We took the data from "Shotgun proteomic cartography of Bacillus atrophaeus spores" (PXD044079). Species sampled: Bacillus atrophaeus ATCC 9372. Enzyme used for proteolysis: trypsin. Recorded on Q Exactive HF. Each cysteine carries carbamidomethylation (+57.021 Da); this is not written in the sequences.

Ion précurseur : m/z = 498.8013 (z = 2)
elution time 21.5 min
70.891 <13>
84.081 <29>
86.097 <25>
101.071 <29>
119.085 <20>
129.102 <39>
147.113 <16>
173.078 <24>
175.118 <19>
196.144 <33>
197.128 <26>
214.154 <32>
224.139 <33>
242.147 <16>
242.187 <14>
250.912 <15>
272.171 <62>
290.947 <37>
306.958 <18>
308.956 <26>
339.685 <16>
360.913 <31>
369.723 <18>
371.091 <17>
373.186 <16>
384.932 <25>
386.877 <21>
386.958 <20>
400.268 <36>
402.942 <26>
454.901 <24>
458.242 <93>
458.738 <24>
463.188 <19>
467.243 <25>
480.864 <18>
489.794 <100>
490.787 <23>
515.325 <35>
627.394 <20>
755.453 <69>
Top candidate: QIQNLKPR (confidence 99%)
Modifications: none | Chemical formula: C43H77N15O12 | Monoisotopic mass: 995.5876 Da | Bond coverage: 5 of 7 | Source protein: Carbohydrate ABC transporter (ATP-binding protein) (BATR1942_13625, A0ABN3ZH58) | Measured neutral mass: 995.588 Da
Peak assignments: 175.118 (y1); 272.171 (y2); 400.268 (y3); 627.394 (y5); 755.453 (y6); 242.147 (b2); 224.139 (b2-18); 101.071 (a1); 214.154 (a2); 489.794 (precursor-18^2+); 84.081 (imm K-17); 86.097 (imm L/I)